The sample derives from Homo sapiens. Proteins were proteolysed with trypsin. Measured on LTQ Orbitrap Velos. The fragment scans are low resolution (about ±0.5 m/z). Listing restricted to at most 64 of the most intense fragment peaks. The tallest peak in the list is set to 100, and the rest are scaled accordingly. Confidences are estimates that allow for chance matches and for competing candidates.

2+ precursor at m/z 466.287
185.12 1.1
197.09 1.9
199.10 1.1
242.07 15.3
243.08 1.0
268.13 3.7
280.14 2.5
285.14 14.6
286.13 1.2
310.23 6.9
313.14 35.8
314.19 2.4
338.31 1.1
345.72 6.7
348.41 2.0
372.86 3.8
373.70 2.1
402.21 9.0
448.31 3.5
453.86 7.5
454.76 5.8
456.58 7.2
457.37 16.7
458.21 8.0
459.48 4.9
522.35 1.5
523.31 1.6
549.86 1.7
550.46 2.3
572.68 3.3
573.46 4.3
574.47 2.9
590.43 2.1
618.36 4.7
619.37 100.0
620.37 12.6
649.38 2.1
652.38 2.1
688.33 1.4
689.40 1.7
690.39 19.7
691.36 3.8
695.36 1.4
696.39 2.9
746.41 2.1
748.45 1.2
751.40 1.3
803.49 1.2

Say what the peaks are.
| m/z | ion |
|---|---|
| 280.14 | y2 +VR[+6.0201] |
| 619.37 | y5 +PLE |
| 310.23 | y5(2+) |
| 690.39 | y6 +A |
| 345.72 | y6(2+) |
| 402.21 | y7(2+) +L |
| 242.07 | b3 +AGL |
| 313.14 | b4 +A |
| 523.31 | b6 +PL |
| 652.38 | b7 +E |
| 751.40 | b8 +V |
| 285.14 | a4 |
| 457.37 | p-18(2+) |
| 620.37 | y5 iso1 |
| 691.36 | y6 iso1 |

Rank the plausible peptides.
- AGLAPLEVR[+6.0201] (0.99)

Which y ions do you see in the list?
y2, y5, y6 and y7.

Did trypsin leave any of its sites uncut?
No missed sites.

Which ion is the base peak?
At m/z 619.37: y5, corresponding to the last 5 residues (PLEVR), charge 1+.

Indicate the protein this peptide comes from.
Filamin-B (FLNB, O75369), residues 1450 to 1458.